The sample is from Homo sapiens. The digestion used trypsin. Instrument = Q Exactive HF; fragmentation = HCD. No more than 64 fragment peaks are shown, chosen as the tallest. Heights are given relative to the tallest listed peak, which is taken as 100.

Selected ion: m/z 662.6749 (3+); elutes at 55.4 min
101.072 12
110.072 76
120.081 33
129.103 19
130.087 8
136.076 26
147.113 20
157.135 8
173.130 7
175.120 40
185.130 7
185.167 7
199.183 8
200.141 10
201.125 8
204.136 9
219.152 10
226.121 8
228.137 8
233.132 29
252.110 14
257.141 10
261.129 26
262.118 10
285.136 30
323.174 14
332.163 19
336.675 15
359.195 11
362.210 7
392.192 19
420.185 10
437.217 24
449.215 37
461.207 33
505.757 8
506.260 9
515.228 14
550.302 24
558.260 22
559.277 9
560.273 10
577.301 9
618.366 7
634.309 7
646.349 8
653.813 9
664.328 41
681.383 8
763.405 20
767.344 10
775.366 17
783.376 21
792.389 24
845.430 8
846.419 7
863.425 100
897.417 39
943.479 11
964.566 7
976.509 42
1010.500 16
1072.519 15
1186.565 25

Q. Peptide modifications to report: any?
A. Yes; oxidation on M1.

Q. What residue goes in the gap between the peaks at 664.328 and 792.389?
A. The gap comes to 128.061. The residue that fits is glutamine (Q), residue mass 128.059.

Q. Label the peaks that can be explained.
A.
101.072,Imm-Q
129.103,y1-H2O
130.087,y1-NH3
147.113,y1
157.135,internal LA-CO
185.130,internal LA
200.141,internal NL-CO
204.136,y2
226.121,internal PQ
228.137,internal NL
233.132,a2
261.129,b2
323.174,internal PPQ
332.163,b3
362.210,y4
437.217,internal PPQN
461.207,b4
550.302,internal PPQNL
558.260,b5
560.273,y6-NH3
577.301,y6
664.328,y7
763.405,y15²⁺
775.366,y8-NH3
783.376,b7
792.389,y8
863.425,y9
897.417,b8
976.509,y10
1010.500,b9

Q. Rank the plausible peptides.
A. M[+15.9949]LAEPPQNLIAQSQSGTGK
Assignment confidence: confident, 99%

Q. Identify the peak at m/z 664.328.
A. The ion y7 accounts for m/z 664.328: the last 7 residues (SQSGTGK), charge 1+.

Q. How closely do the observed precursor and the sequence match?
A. The theoretical value, m/z 662.6702, yields a relative error of +7.1 ppm.